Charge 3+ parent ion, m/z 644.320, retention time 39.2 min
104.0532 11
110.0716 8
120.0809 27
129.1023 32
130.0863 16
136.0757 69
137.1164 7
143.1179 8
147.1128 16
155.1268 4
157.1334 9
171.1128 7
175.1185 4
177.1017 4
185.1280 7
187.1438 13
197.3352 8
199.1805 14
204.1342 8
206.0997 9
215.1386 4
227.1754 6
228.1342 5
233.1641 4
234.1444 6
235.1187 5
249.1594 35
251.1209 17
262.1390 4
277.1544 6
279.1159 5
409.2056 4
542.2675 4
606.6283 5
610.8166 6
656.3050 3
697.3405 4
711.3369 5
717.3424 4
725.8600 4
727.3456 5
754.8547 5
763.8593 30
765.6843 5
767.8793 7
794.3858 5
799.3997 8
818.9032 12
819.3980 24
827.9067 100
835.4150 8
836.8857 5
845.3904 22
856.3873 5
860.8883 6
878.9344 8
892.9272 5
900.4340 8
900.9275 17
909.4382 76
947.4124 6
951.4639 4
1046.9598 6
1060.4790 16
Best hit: LYGFTENRRPWNYSK, firm, 99%
Modified residues: none; Chemical formula: C89H127N25O24; Explained intensity: 61%; Source protein: Large ribosomal subunit protein mL44 (MRPL44, Q9H9J2); Measured neutral mass: 1929.938 Da; Stretches of unproven order: T5-E6, N7-R9, P10-N12
Ion assignments: 120.0809 (F immonium) | 129.1023 (y1-H2O) | 130.0863 (y1-NH3) | 136.0757 (Y immonium) | 147.1128 (y1) | 234.1444 (y2) | 249.1594 (a2) | 277.1544 (b2) | 606.6283 (y14+++) | 610.8166 (y9++) | 711.3369 (b6) | 717.3424 (y11-NH3++) | 725.8600 (y11++) | 767.8793 (b12++) | 794.3858 (y6) | 799.3997 (y12++) | 818.9032 (y13-H2O++) | 819.3980 (y13-NH3++) | 827.9067 (y13++) | 892.9272 (b14++) | 900.4340 (y14-H2O++) | 900.9275 (y14-NH3++) | 909.4382 (y14++)

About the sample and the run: The analysed material came from Homo sapiens. Sample conditions: strain: HEK293; material: cells; extract: total proteome; method: SILAC labelling; fraction: 09. Cleavage enzyme: trypsin. Fragmented using HCD.